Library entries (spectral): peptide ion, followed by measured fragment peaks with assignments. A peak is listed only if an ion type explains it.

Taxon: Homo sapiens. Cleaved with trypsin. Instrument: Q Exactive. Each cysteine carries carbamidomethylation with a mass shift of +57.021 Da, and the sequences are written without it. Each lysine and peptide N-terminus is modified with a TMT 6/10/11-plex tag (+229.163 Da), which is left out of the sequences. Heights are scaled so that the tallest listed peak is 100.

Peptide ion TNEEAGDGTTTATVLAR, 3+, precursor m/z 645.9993
(158.092,20) [y1-17], (173.055,13) [int GD], (175.119,63) [y1], (230.170,100) [whole tag],
(244.092,10) [int NE], (246.156,14) [y2], (331.217,21) [b1], (342.213,12) [y3-17],
(359.240,17) [y3], (445.260,35) [b2], (458.307,18) [y4], (546.308,27) [a3],
(559.355,39) [y5], (574.302,81) [b3], (630.391,49) [y6], (675.349,31) [a4],
(703.344,90) [b4], (731.439,47) [y7], (746.385,12) [a5], (774.380,31) [b5],
(831.403,17) [b6], (832.484,38) [y8], (946.429,29) [b7], (1003.447,14) [b8]
Assignment confidence: firm